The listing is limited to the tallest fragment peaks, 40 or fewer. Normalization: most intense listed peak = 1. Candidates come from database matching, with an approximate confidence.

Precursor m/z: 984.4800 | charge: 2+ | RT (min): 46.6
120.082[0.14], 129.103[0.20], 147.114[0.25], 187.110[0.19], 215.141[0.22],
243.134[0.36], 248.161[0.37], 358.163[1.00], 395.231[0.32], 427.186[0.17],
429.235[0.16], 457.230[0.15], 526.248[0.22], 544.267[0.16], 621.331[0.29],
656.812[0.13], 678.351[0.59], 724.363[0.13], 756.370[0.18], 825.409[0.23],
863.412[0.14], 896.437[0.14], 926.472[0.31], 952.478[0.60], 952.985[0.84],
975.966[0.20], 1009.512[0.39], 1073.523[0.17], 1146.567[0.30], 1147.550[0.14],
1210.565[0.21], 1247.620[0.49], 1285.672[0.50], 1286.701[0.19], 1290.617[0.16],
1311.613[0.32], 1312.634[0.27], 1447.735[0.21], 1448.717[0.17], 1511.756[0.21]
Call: LEDVSITHM(+15.99)TFGPEFTK - confident, 99%
Protein match: Prohibitin-1 (PHB1, P40961)
Organism: Saccharomyces cerevisiae
Fragment assignments: 120.082 (Imm-F), 129.103 (y1-H2O), 147.114 (y1), 187.110 (VS internal), 215.141 (a2), 243.134 (b2), 248.161 (y2), 358.163 (b3), 395.231 (y3), 429.235 (a4), 457.230 (b4), 526.248 (b5-H2O), 544.267 (b5), 621.331 (y5), 678.351 (y6), 756.370 (y13++), 825.409 (y7), 863.412 (y15++), 926.472 (y8), 952.478 (prec-CH4SO++), 952.985 (prec-CH4SO++ isotope), 975.966 (prec-NH3++), 1009.512 (y9-CH4SO), 1073.523 (y9), 1146.567 (y10-CH4SO), 1210.565 (y10), 1247.620 (y11-CH4SO), 1290.617 (b11), 1311.613 (y11), 1447.735 (y13-CH4SO), 1511.756 (y13)

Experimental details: Biological source: Saccharomyces cerevisiae. Sample conditions: material: mitochondria; genotype: wild type; method: Orbitrap Exploris 480, DDA positive mode. Proteolysis: trypsin. The fragments were produced by HCD.